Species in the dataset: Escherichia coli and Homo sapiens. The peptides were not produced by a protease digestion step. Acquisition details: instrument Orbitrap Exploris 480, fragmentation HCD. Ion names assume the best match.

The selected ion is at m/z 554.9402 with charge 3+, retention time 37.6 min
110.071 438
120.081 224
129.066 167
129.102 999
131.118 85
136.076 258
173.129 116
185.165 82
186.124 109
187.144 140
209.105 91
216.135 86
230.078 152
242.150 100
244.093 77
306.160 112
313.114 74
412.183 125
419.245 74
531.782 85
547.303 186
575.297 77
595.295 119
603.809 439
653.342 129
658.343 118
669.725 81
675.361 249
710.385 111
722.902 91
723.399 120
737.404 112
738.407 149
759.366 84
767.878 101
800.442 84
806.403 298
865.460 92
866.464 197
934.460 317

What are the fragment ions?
{"129.066": "b_2", "244.093": "b_3", "306.160": "y_2", "419.245": "y_3", "531.782": "y_8^2", "547.303": "y_4", "575.297": "y_9^2", "595.295": "y_10-NH3^2", "603.809": "y_10^2", "653.342": "y_11^2", "675.361": "y_5", "759.366": "y_13-NH3^2", "767.878": "y_13^2", "806.403": "y_6", "934.460": "y_7"}

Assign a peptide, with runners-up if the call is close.
* GADNVGSKQMQQIRM: very strong, 99%

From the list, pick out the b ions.
b2 and b3.

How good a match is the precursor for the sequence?
The mass error is +0.6 ppm, as the calculated m/z is 554.9399.

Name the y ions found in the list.
y2, y3, y4, y5, y6, y7, y8, y9, y10, y11 and y13.

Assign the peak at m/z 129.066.
What appears at m/z 129.066 is b_2, namely the first 2 residues (GA), charge 1+.